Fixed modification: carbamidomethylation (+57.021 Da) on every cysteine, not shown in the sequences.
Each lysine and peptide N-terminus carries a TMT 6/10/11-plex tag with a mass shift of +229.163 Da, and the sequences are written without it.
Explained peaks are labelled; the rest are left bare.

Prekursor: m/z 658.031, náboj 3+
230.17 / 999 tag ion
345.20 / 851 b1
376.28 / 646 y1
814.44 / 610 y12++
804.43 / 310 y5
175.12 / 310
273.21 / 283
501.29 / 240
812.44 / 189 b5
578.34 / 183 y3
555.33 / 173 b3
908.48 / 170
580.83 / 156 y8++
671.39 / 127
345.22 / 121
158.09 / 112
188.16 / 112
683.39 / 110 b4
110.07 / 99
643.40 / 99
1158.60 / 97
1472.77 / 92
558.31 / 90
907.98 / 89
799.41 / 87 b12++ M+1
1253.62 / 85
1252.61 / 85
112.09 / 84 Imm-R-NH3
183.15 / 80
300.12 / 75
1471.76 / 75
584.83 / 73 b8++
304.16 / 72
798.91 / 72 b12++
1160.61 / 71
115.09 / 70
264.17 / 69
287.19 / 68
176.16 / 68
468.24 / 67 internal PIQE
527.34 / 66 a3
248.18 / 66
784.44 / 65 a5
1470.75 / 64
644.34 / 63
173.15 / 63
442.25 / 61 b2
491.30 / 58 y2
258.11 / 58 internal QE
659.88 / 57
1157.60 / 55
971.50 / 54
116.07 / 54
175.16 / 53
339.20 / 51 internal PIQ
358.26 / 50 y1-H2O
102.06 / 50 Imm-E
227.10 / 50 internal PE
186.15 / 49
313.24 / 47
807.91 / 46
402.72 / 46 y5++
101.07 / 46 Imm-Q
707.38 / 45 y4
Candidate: DPIQEISRPESDK
Conf.: confident
Modifications: only the fixed ones
Monoisotopic mass: 1971.0679 Da
Bond coverage: 10 of 12
Taxon: Mus musculus
Stretches of unproven order: I6-R8

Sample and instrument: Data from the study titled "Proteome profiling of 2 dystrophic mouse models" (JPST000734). This one is from Mus musculus. Experimental condition: strain: C57BL/6 background; material: tibialis anterior muscle; health: mixed: healthy and Duchenne muscular dystrophy models; multiplexed genotypes: wild type, mdx, mdx52 (3 mice each); fraction: IEF fraction 32. The peptides come from proteins digested with trypsin. Instrument used: Q Exactive. Fragmentation used: HCD.